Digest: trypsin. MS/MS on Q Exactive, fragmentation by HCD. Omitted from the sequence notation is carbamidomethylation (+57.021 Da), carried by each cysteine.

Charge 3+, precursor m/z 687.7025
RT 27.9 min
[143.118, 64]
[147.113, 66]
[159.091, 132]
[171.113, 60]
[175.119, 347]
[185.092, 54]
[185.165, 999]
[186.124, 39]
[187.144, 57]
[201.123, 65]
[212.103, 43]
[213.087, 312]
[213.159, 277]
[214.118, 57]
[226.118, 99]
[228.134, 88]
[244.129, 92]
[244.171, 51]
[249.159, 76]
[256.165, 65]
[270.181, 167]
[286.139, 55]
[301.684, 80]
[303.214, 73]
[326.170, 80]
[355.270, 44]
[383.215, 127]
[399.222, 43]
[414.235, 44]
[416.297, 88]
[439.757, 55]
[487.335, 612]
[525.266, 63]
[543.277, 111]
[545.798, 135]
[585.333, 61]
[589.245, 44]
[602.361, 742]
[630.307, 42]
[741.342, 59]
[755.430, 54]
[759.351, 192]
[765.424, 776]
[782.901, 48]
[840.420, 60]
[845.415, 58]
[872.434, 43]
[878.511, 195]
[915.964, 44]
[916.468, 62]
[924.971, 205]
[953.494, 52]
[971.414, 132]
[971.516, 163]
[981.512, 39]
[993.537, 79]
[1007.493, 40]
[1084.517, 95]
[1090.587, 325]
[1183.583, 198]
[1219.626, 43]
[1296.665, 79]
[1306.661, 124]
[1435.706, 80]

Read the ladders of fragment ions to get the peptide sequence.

The 3+ precursor ion, m/z 687.7025, has neutral mass 2060.086 Da.

y ladder from the C-terminus, baseline water + proton = 19.018:
y1 175.119: +156.101 = R
y2 303.214: +128.095 = K
y3 416.297: +113.083 = L/I
y4 487.335: +71.038 = A
y5 602.361: +115.026 = maybe D
y6 765.424: +163.063 = Y
y7 878.511: +113.087 = L/I
y8 993.537: +115.026 = D
y9 1090.587: +97.050 = P
y10 1219.626: +129.039 = E
y11 1306.661: +87.035 = S
y12 1435.706: +129.045 = E
The whole peptide (MH+) lies 625.39 above the last y ion, matching a gap, left open

b series, N-terminal end first, starting from the mass of a proton (1.007):
b2 213.159: +212.152 = a gap consistent with L/I + V
b3 270.181: +57.022 = G
b? 755.430: +485.249 = a gap, left open
b? 1183.583: +428.153 = a gap, left open
b? 1296.665: +113.082 = L/I

From b 270.181, y 1435.706 and the neutral mass: 356.21 = a gap, left open

These steps get as far as {212.152}G{356.21}ESEPDLY{115.026}ALKR, leaving the gaps open. Mass does not tell L from I, so L stands for either.

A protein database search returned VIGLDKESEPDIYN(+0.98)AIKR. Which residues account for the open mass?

VI weighs 212.152, for the gap of 212.152.
LDK weighs 356.206, for the gap of 356.21.
N(+0.98) weighs 115.027, for the gap of 115.026.
Whole peptide: calculated 2060.079 Da, measured 2060.086.

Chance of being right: 99%
Assignments: 185.165 = a2, 765.424 = y6, 602.361 = y5, 487.335 = y4, 175.119 = y1, 1090.587 = y9, 213.087 = int(PD), 213.159 = b2, 924.971 = y16²⁺, 1183.583 = b11, 878.511 = y7, 270.181 = b3, 545.798 = y9²⁺, 383.215 = y6²⁺, 1306.661 = y11, 244.129 = int(DK), 416.297 = y3, 1435.706 = y12, 326.170 = int(PDI), 301.684 = y5²⁺, 1296.665 = b12, 993.537 = y8, 303.214 = y2, 143.118 = int(IG-CO), 916.468 = y16-H2O²⁺ M+1, 585.333 = y5-NH3, 171.113 = int(IG), 439.757 = y7²⁺, 286.139 = int(GLD), 185.092 = int(PD-CO), 755.430 = b7, 953.494 = b9-H2O, 244.171 = y4²⁺, 414.235 = int(GLDK), 915.964 = y16-H2O²⁺, 1219.626 = y10, 399.222 = int(IGLD), 981.512 = y17²⁺